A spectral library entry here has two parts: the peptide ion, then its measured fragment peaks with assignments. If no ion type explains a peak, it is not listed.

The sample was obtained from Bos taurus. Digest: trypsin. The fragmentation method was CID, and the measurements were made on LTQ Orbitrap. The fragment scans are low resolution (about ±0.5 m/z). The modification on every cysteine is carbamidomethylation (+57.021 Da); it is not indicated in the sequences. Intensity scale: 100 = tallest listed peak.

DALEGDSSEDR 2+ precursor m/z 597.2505
-----
- 186.93   3.6 (b2)
- 290.21   3.0 (y2)
- 300.27   6.6 (b3)
- 411.25   3.2 (b4-H2O)
- 419.13   3.9 (y3)
- 429.14   14.0 (b4)
- 468.23   3.0 (b5-H2O)
- 486.18   5.1 (b5)
- 504.37   24.1 (y9^2+)
- 506.27   11.7 (y4)
- 539.87   2.4 (y10^2+)
- 688.42   2.1 (b7)
- 708.35   12.0 (y6)
- 765.47   100.0 (y7)
- 894.60   53.3 (y8)
- 1007.45   2.4 (y9)
-----
Confidence: firm, 99%